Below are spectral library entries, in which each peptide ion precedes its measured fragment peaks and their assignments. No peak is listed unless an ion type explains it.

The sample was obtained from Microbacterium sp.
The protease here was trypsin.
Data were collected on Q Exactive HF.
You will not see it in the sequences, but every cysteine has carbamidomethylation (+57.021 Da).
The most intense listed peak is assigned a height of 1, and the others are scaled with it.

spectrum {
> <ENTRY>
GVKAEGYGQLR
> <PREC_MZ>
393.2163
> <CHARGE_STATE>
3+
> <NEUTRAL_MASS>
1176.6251
Mass | height | assignment
84.045 | 0.083 | imm. E-H2O
84.081 | 0.534 | imm. K-NH3
86.097 | 0.534 | imm. L/I
129.102 | 0.827 | a2
136.076 | 1.000 | imm. Y
175.119 | 0.480 | y1
288.202 | 0.144 | y2
416.259 | 0.113 | y3
473.283 | 0.490 | y4
542.289 | 0.135 | b6
}
Conf.: confident